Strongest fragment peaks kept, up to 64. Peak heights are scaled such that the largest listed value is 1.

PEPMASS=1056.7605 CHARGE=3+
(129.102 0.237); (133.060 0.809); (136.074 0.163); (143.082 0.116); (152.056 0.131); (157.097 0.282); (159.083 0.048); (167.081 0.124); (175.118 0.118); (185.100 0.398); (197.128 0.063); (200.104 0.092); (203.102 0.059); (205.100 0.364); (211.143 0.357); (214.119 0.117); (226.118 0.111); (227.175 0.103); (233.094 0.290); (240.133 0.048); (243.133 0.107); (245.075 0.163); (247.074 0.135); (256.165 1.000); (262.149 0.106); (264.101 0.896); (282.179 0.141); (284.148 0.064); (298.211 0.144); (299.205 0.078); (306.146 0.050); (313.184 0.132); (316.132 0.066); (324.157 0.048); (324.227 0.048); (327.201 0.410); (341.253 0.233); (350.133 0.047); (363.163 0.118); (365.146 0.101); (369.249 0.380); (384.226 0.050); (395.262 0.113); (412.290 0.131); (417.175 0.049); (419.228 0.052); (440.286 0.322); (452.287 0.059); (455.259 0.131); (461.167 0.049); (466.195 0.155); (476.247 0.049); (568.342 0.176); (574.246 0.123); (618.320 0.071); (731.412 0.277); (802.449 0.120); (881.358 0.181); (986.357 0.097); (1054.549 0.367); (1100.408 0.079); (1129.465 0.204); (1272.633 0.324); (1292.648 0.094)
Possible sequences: {"AALLAQYADVTDEEDEADEKDDS[Phospho]GATTMN": "60%", "AALLAQYADVT[Phospho]DEEDEADEKDDSGATTMN": "25%"}
Protein: Coiled-coil domain-containing protein 43 (CCDC43, Q96MW1)
Location: 129-157
Taxon: Homo sapiens
Peak annotations for the leading candidate:
(129.102 0.237) ?; (133.060 0.809) y(1); (136.074 0.163) imm Y; (143.082 0.116) b(2); (152.056 0.131) ?; (157.097 0.282) ?; (159.083 0.048) ?; (167.081 0.124) ?; (175.118 0.118) ?; (185.100 0.398) ?; (197.128 0.063) ?; (200.104 0.092) ?; (203.102 0.059) ?; (205.100 0.364) ?; (211.143 0.357) ?; (214.119 0.117) ?; (226.118 0.111) ?; (227.175 0.103) ?; (233.094 0.290) ?; (240.133 0.048) ?; (243.133 0.107) ?; (245.075 0.163) ?; (247.074 0.135) y(2)-NH3; (256.165 1.000) b(3); (262.149 0.106) ?; (264.101 0.896) y(2); (282.179 0.141) ?; (284.148 0.064) ?; (298.211 0.144) internal ALL; (299.205 0.078) ?; (306.146 0.050) ?; (313.184 0.132) internal LAQ; (316.132 0.066) ?; (324.157 0.048) ?; (324.227 0.048) ?; (327.201 0.410) ?; (341.253 0.233) a(4); (350.133 0.047) internal YAD; (363.163 0.118) internal AQY; (365.146 0.101) y(3); (369.249 0.380) b(4); (384.226 0.050) ?; (395.262 0.113) ?; (412.290 0.131) a(5); (417.175 0.049) ?; (419.228 0.052) ?; (440.286 0.322) b(5); (452.287 0.059) ?; (455.259 0.131) ?; (461.167 0.049) ?; (466.195 0.155) y(4); (476.247 0.049) internal LAQY; (568.342 0.176) b(6); (574.246 0.123) ?; (618.320 0.071) ?; (731.412 0.277) b(7); (802.449 0.120) b(8); (881.358 0.181) ?; (986.357 0.097) ?; (1054.549 0.367) ?; (1100.408 0.079) ?; (1129.465 0.204) ?; (1272.633 0.324) ?; (1292.648 0.094) ?

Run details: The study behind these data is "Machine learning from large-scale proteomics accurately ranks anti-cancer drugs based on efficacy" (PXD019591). The sample originates from Homo sapiens. Sample conditions: material: cancer cell line. Digested with trypsin. The experiment used Q Exactive Plus as its mass spectrometer.